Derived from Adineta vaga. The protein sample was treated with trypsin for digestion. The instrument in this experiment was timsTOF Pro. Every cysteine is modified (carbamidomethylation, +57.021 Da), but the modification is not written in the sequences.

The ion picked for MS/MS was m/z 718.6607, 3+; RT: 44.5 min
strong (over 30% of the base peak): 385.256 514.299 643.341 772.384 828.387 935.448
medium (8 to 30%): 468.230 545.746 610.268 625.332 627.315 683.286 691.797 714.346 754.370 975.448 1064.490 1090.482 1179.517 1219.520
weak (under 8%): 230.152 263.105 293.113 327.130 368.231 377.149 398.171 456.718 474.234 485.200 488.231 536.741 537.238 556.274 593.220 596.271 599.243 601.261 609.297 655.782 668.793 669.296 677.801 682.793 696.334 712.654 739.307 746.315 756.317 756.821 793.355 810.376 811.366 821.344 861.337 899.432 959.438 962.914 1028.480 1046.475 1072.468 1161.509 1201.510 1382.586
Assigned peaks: 230.152 = b2 | 263.105 = FD internal | 293.113 = EY internal | 327.130 = GPGD internal | 368.231 = y3-NH3 | 385.256 = y3 | 468.230 = y7++ | 488.231 = b10++ | 514.299 = y4 | 536.741 = b11-H2O++ | 537.238 = b11-NH3++ | 545.746 = b11++ | 556.274 = b6 | 601.261 = b12-H2O++ | 609.297 = b7-H2O | 610.268 = b12++ | 625.332 = y5-H2O | 627.315 = b7 | 643.341 = y5 | 682.793 = b13-H2O++ | 683.286 = b13-NH3++ | 691.797 = b13++ | 696.334 = b8-H2O | 712.654 = precursor-H2O+++ | 714.346 = b8 | 754.370 = y6-H2O | 756.317 = b14++ | 756.821 = b14++ 13C | 772.384 = y6 | 810.376 = b9-H2O | 811.366 = b9-NH3 | 828.387 = b9 | 935.448 = y7 | 962.914 = y17++ | 975.448 = b10 | 1046.475 = y8-H2O | 1064.490 = y8 | 1072.468 = b11-H2O | 1090.482 = b11 | 1161.509 = y9-H2O | 1179.517 = y9 | 1201.510 = b12-H2O | 1219.520 = b12 | 1382.586 = b13
Best candidate: TKGPGDASNFDEYEEEPLR 99%
Chemical formula: C92H136N24O36; Calculated monoisotopic mass: 2152.9549 Da; Error: +2.5 ppm; Share of listed intensity explained: 88%; Backbone bonds with an ion: 12 of 18; Observed mass: 2152.960 Da